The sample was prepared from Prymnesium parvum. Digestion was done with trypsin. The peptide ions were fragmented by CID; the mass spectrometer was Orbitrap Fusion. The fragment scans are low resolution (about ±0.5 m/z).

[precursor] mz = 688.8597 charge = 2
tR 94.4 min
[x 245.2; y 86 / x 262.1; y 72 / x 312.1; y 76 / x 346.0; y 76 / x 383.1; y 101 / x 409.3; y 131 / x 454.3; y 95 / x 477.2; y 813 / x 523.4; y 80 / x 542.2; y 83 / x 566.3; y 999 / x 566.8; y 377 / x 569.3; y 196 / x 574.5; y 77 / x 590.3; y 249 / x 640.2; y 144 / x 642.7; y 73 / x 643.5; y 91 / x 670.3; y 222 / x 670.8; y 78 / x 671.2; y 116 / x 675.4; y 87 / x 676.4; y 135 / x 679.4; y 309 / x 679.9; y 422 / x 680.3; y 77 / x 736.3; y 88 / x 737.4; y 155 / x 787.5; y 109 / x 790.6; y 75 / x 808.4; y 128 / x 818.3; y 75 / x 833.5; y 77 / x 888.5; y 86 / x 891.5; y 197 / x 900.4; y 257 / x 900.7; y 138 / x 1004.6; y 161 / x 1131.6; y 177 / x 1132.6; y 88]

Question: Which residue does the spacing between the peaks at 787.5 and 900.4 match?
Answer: The gap comes to 112.9. The residue that fits is leucine or isoleucine (L/I), residue mass 113.1.

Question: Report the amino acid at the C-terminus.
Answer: R, that is, arginine.

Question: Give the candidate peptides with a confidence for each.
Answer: EAATLTSLLC[+57.0215]AAR (0.99)

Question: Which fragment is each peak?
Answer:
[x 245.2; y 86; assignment unknown / x 262.1; y 72; assignment unknown / x 312.1; y 76; assignment unknown / x 346.0; y 76; assignment unknown / x 383.1; y 101; assignment unknown / x 409.3; y 131; assignment unknown / x 454.3; y 95; assignment unknown / x 477.2; y 813; assignment y4 / x 523.4; y 80; assignment unknown / x 542.2; y 83; assignment unknown / x 566.3; y 999; assignment unknown / x 566.8; y 377; assignment unknown / x 569.3; y 196; assignment b6-H2O / x 574.5; y 77; assignment unknown / x 590.3; y 249; assignment y5 / x 640.2; y 144; assignment unknown / x 642.7; y 73; assignment unknown / x 643.5; y 91; assignment unknown / x 670.3; y 222; assignment unknown / x 670.8; y 78; assignment unknown / x 671.2; y 116; assignment unknown / x 675.4; y 87; assignment unknown / x 676.4; y 135; assignment unknown / x 679.4; y 309; assignment unknown / x 679.9; y 422; assignment prec-H2O++ / x 680.3; y 77; assignment unknown / x 736.3; y 88; assignment unknown / x 737.4; y 155; assignment unknown / x 787.5; y 109; assignment b8 / x 790.6; y 75; assignment y7 / x 808.4; y 128; assignment unknown / x 818.3; y 75; assignment unknown / x 833.5; y 77; assignment unknown / x 888.5; y 86; assignment unknown / x 891.5; y 197; assignment y8 / x 900.4; y 257; assignment b9 / x 900.7; y 138; assignment unknown / x 1004.6; y 161; assignment y9 / x 1131.6; y 177; assignment b11 / x 1132.6; y 88; assignment b11 13C]